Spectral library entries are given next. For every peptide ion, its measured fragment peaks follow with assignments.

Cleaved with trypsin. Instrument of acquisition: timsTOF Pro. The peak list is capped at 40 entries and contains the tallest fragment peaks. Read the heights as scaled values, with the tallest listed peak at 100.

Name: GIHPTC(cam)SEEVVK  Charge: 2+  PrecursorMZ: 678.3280
m/z 246.180, intensità 5.38 y2
m/z 290.155, intensità 22.34 b3-H2O
m/z 308.168, intensità 41.00 b3
m/z 345.247, intensità 8.83 y3
m/z 441.688, intensità 4.96 b8²⁺
m/z 442.188, intensità 5.66
m/z 474.284, intensità 4.89 y4
m/z 478.277, intensità 4.50
m/z 506.207, intensità 11.72 b9²⁺
m/z 506.700, intensità 10.16
m/z 524.745, intensità 12.05 y9²⁺
m/z 537.219, intensità 3.85
m/z 572.298, intensità 4.64
m/z 575.206, intensità 9.53 int PTC(cam)SE
m/z 584.269, intensità 20.72 y10-H2O²⁺
m/z 593.272, intensità 53.19 y10²⁺
m/z 661.309, intensità 5.38
m/z 666.349, intensità 4.64
m/z 669.320, intensità 5.73 prec-H2O²⁺
m/z 669.821, intensità 16.35 prec-NH3²⁺
m/z 670.845, intensità 6.34
m/z 680.024, intensità 6.48
m/z 704.246, intensità 42.94 int PTC(cam)SEE
m/z 707.237, intensità 3.98
m/z 753.327, intensità 6.22 b7
m/z 775.323, intensità 8.97
m/z 803.312, intensità 26.78
m/z 841.302, intensità 5.82
m/z 842.305, intensità 11.02
m/z 850.385, intensità 7.36 y7
m/z 851.386, intensità 8.20
m/z 882.363, intensità 13.39 b8
m/z 902.387, intensità 17.99
m/z 951.436, intensità 15.38 y8
m/z 952.418, intensità 5.45
m/z 1011.405, intensità 37.20 b9
m/z 1031.489, intensità 4.71
m/z 1048.485, intensità 100.00 y9
m/z 1110.473, intensità 22.13 b10
m/z 1209.548, intensità 12.23 b11
Chance of being right: 0.99